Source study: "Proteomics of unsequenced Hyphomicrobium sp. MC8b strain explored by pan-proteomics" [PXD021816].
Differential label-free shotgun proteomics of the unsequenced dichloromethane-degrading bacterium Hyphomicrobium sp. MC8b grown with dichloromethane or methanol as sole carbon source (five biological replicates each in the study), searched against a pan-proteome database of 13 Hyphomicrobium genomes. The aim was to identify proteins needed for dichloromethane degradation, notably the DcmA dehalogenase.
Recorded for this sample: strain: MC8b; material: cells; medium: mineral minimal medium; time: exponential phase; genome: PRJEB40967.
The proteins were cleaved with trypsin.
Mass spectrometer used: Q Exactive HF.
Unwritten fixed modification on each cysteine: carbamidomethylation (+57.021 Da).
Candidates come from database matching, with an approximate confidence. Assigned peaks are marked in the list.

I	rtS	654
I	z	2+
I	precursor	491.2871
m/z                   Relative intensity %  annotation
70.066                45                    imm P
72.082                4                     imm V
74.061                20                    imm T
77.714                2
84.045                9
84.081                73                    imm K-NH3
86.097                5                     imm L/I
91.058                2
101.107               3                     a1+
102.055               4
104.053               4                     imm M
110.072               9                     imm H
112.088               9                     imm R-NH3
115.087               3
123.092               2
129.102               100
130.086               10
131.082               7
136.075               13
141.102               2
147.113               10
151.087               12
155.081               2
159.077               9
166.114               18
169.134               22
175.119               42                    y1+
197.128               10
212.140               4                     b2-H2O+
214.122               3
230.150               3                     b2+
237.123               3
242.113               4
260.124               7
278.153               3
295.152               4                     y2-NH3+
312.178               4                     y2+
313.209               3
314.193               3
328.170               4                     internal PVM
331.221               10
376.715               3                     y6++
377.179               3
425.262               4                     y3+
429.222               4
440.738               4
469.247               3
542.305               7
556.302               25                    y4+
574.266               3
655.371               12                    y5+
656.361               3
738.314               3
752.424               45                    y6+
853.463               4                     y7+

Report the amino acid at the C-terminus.
R (arginine).

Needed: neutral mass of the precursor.
980.560 Da, the result of (m/z minus 1.00728) times 2.

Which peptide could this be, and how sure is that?
KTPVMIHR
Estimated confidence: very strong